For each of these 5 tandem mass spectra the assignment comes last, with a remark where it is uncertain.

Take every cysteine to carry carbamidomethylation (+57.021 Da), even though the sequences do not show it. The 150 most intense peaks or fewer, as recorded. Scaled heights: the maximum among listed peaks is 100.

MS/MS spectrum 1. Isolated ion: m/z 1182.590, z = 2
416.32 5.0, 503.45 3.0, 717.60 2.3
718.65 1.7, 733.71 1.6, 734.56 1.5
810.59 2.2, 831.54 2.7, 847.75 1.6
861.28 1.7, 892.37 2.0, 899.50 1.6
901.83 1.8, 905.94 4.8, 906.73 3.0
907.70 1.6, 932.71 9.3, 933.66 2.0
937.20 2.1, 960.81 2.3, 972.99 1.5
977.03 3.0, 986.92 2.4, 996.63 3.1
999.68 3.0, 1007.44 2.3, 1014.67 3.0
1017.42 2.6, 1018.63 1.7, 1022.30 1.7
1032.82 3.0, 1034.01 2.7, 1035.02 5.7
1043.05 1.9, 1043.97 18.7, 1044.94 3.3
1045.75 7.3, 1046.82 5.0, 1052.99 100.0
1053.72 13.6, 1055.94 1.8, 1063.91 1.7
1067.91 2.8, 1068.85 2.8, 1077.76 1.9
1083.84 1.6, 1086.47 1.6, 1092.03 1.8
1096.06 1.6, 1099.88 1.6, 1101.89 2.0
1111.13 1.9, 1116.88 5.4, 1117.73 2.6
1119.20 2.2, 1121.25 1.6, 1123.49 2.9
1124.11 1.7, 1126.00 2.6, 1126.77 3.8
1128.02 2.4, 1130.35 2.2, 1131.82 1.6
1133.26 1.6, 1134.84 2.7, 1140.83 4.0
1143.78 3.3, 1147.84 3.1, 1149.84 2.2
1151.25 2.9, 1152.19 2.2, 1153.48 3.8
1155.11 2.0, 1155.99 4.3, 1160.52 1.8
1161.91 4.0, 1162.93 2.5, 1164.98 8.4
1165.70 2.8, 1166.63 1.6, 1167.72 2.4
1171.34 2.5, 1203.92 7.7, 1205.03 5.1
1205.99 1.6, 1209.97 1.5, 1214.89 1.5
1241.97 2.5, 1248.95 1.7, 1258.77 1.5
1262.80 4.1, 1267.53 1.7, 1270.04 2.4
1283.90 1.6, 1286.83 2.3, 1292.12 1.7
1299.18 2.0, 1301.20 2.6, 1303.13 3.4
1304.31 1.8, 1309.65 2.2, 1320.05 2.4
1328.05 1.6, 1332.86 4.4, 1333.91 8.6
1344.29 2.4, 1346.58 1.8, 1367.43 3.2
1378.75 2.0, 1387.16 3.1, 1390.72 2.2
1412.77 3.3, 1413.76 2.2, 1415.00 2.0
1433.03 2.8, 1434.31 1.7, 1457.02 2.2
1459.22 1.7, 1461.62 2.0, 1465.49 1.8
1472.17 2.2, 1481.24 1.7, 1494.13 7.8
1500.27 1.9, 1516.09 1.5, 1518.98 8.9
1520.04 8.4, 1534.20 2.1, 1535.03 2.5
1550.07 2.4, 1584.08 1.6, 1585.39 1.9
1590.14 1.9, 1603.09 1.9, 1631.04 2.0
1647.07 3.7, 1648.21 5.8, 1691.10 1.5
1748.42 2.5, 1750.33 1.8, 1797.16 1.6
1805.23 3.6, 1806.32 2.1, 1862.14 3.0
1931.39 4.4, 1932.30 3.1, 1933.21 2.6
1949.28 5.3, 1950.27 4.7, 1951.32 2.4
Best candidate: IFPTTGTGAWESALTNTLSPGDK 0.99
Theoretical neutral mass: 2363.1645 Da | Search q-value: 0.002 | Measured neutral mass: 2363.165 Da
Matched peaks:
y21++: 1052.99
y21-H2O++: 1043.97
y9+: 932.71
y14+: 1518.98
y14+ iso1: 1520.04
y12+: 1203.92
y10+: 1045.75
b16+: 1648.21
y11+: 1116.88
b19+: 1949.28
y12+ iso1: 1205.03
y4+: 416.32
y10+ iso1: 1046.82
b19+ iso1: 1950.27
y13+: 1332.86
b11+: 1161.91
y16+: 1647.07
y18+: 1805.23
b11-H2O+: 1143.78
b10-H2O+: 1014.67
b10+: 1032.82
b18+: 1862.14
y5+: 503.45
b14+: 1433.03
y8+: 831.54
y11+ iso1: 1117.73
b11+ iso1: 1162.93
b13+: 1320.05
y7+: 717.60
y18+ iso1: 1806.32
b16-NH3+: 1631.04
y9+ iso1: 933.66

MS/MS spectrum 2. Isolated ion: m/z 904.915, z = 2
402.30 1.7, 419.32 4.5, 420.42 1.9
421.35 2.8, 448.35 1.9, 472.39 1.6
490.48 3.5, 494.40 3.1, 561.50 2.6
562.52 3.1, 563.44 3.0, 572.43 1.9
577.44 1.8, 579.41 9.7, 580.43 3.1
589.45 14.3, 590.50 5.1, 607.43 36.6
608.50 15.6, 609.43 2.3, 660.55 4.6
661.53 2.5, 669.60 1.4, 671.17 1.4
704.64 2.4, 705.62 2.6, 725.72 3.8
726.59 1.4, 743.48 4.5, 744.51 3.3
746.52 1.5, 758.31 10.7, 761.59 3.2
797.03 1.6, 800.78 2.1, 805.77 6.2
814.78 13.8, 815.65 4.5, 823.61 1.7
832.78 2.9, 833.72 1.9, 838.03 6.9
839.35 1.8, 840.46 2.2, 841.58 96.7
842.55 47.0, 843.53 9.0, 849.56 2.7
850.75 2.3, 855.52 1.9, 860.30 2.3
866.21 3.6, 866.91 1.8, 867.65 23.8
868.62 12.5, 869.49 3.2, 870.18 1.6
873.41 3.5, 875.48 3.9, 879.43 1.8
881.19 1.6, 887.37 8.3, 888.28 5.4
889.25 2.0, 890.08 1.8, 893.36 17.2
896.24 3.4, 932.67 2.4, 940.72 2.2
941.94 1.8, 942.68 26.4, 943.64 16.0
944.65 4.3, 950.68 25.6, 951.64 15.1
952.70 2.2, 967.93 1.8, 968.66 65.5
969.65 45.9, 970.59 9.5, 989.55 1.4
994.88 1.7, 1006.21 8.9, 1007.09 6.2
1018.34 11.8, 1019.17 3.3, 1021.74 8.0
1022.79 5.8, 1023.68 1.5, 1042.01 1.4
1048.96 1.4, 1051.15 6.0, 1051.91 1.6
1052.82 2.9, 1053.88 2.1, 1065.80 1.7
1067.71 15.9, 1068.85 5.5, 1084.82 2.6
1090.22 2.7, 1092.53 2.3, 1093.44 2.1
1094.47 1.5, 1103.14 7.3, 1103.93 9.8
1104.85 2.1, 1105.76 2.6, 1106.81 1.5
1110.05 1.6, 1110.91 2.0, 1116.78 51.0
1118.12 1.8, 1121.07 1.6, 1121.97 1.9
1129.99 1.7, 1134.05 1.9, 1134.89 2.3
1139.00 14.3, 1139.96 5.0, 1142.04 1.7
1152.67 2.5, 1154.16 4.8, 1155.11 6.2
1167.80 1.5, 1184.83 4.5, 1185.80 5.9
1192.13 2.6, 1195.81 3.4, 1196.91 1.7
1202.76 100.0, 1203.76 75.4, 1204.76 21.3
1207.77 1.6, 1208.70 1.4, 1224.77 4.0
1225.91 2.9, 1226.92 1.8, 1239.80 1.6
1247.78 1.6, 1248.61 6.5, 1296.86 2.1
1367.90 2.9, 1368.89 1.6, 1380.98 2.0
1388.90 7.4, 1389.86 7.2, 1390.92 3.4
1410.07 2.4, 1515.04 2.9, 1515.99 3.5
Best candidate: LGSYWPYTPSSQM(ox)LY 0.99
Theoretical neutral mass: 1807.8127 Da | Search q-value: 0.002 | Measured neutral mass: 1807.815 Da
Matched peaks:
y10+: 1202.76
y7+: 841.58
y10+ iso1: 1203.76
b8+: 968.66
y7+ iso1: 842.55
b8+ iso1: 969.65
b5+: 607.43
y8+: 942.68
b8-H2O+: 950.68
b7+: 867.65
y8+ iso1: 943.64
b5+ iso1: 608.50
b8-H2O+ iso1: 951.64
b5-H2O+: 589.45
b7+ iso1: 868.62
a5+: 579.41
y11+: 1388.90
y11+ iso1: 1389.86
b5-H2O+ iso1: 590.50
y6+: 744.51
b12+: 1367.90
b4+: 421.35
b7-H2O+: 849.56
y9+: 1105.76
b10+: 1152.67
b6+: 704.64
b12+ iso1: 1368.89
y9+ iso1: 1106.81

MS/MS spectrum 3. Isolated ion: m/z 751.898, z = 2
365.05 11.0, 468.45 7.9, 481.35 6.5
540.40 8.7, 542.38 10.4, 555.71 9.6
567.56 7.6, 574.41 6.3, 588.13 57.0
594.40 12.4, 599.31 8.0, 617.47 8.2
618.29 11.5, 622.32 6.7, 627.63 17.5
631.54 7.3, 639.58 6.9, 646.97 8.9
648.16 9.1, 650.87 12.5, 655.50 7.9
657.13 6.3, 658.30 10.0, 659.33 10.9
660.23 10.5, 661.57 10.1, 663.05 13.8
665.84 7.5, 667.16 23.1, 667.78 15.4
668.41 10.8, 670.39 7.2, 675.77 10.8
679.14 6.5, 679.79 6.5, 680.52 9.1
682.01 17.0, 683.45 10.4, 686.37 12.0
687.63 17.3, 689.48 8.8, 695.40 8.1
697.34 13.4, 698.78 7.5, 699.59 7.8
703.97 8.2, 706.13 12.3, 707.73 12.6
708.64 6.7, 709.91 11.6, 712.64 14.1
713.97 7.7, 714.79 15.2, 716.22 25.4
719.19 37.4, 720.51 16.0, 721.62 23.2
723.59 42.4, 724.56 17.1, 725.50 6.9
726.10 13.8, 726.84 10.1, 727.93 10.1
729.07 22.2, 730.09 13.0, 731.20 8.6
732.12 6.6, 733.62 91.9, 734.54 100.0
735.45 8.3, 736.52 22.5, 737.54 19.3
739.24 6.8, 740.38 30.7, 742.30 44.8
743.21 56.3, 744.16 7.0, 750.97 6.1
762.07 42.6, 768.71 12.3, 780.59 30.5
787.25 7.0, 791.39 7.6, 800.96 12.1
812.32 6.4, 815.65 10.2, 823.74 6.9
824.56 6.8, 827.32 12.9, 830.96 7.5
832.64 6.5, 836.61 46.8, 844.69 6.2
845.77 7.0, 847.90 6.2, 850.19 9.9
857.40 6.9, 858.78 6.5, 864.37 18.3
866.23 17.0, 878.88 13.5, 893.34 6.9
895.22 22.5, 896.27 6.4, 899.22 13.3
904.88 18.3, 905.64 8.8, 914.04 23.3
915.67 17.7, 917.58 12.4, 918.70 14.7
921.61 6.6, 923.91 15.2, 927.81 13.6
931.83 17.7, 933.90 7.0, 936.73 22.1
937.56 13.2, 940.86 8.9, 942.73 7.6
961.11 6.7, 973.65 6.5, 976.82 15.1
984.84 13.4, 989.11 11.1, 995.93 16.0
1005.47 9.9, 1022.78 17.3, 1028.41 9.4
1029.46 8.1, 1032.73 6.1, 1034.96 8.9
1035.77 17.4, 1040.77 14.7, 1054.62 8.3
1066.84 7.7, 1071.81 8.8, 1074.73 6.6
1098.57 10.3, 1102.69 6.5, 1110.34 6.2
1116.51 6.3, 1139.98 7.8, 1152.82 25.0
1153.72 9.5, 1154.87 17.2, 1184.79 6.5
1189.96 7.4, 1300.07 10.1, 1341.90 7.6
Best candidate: IADPAVGVISVNYNA 0.40; none of these 0.60
Measured neutral mass: 1501.781 Da
Matched peaks:
precursor-H2O++: 743.21
b9+: 836.61
b8+: 723.59
y7+: 780.59
y9+: 936.73
y10+: 1035.77
b11+: 1022.78
b8+ iso1: 724.56
y9+ iso1: 937.56
b5+: 468.45
b6+: 567.56
y4+: 481.35

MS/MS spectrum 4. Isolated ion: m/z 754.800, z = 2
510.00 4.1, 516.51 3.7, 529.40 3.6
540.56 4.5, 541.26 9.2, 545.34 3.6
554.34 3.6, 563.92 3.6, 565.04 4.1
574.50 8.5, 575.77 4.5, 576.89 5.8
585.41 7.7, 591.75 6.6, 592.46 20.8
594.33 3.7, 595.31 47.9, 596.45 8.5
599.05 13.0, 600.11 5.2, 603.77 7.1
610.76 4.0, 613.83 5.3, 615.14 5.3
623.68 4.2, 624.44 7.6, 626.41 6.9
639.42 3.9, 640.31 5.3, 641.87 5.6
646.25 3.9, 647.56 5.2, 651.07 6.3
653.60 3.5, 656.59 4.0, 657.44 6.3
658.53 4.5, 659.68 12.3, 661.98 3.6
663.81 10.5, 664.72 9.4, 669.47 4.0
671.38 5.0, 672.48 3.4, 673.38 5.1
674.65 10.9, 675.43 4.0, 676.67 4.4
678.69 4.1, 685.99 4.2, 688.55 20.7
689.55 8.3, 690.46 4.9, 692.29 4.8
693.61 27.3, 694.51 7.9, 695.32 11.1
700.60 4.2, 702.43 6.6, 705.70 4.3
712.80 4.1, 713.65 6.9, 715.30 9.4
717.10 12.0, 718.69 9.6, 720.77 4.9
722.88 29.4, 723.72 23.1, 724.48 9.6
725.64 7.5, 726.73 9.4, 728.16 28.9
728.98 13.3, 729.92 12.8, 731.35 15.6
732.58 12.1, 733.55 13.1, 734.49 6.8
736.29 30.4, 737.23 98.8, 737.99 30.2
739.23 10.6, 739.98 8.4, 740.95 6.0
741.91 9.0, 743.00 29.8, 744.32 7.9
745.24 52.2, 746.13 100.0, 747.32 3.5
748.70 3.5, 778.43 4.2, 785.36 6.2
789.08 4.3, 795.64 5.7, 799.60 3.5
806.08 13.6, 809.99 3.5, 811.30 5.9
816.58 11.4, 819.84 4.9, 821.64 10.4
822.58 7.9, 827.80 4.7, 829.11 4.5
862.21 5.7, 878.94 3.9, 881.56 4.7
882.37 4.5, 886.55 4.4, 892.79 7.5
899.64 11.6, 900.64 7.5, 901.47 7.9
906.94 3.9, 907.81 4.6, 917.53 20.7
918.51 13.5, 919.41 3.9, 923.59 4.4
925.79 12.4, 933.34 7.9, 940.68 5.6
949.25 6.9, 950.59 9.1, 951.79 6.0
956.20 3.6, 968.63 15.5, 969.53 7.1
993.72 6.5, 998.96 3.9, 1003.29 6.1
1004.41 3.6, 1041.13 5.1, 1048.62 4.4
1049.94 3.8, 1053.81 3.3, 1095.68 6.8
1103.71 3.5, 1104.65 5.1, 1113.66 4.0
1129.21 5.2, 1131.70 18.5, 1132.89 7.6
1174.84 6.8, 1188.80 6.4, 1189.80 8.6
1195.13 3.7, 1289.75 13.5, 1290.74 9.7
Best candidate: SSGSSWTQM(ox)YGTNS 0.98
Theoretical neutral mass: 1507.5885 Da | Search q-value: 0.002 | Measured neutral mass: 1507.585 Da
Matched peaks:
precursor-H2O++: 746.13
b7+: 693.61
b6+: 592.46
y8+: 917.53
y6+: 688.55
b10+: 1131.70
b9+: 968.63
b12+: 1289.75
y8+ iso1: 918.51
y7+: 816.58
b8+: 821.64
b12+ iso1: 1290.74
b9-H2O+: 950.59
b6-H2O+: 574.50
y6+ iso1: 689.55
b7+ iso1: 694.51
b10+ iso1: 1132.89
b9+ iso1: 969.53
b9-H2O+ iso1: 951.79
b10-H2O+: 1113.66

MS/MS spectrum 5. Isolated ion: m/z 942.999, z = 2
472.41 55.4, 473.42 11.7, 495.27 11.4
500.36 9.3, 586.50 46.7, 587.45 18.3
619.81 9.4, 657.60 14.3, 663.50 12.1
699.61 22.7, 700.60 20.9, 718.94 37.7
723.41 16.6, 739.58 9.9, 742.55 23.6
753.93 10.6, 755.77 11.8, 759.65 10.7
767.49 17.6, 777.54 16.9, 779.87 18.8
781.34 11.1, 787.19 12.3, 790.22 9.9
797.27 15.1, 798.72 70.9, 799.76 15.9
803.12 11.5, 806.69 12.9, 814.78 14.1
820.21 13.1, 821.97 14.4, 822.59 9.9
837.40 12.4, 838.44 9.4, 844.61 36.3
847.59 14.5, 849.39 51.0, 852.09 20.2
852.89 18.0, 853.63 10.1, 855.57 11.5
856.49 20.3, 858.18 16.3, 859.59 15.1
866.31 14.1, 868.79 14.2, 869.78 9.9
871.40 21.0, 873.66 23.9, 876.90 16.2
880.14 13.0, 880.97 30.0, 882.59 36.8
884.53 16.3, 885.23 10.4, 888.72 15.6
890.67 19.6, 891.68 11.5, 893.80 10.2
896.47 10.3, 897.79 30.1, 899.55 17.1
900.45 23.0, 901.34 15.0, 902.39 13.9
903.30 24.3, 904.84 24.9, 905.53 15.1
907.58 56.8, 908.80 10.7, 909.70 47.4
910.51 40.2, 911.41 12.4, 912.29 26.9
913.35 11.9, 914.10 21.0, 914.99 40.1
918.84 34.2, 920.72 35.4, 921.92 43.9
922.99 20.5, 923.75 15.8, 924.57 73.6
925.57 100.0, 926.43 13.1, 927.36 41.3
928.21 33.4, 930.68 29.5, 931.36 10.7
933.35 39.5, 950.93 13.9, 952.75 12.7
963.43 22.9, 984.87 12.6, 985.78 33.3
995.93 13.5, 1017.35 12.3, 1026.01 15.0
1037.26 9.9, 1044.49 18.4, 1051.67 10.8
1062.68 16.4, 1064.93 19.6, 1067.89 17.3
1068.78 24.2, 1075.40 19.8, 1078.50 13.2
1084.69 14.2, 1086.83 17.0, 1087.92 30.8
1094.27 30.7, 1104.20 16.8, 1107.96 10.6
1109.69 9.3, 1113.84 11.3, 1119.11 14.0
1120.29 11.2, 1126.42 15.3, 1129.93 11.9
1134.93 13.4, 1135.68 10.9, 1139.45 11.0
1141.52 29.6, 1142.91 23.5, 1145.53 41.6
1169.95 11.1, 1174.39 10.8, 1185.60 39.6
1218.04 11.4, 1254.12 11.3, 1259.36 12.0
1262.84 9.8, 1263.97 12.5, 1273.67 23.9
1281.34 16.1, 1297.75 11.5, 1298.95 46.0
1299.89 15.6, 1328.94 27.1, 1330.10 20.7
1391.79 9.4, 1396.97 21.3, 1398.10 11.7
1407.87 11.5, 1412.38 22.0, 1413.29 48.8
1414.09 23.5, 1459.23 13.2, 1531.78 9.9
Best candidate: AQVQEGEASSVVLNPSIR picked at isotope +1 0.40; none of these 0.60
Measured neutral mass: 1883.983 Da (M+1 peak)
Matched peaks:
y7+: 798.72
y4+: 472.41
y5+: 586.50
b13+: 1298.95
b12+: 1185.60
precursor-H2O++: 933.35
y8+: 897.79
y13+: 1328.94
b7+: 742.55
y11+: 1142.91
b9+: 900.45
y6+: 699.61
y13+ iso1: 1330.10
y5+ iso1: 587.45
y7+ iso1: 799.76
b13+ iso1: 1299.89
b9+ iso1: 901.34
y9+: 984.87
y4+ iso1: 473.42

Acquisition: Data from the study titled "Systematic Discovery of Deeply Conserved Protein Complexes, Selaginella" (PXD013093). The sample derives from Selaginella moellendorffii. The protein sample was treated with trypsin for digestion. For these measurements the instrument was Orbitrap Fusion Lumos. Expect fragment mass errors of up to 0.5 m/z.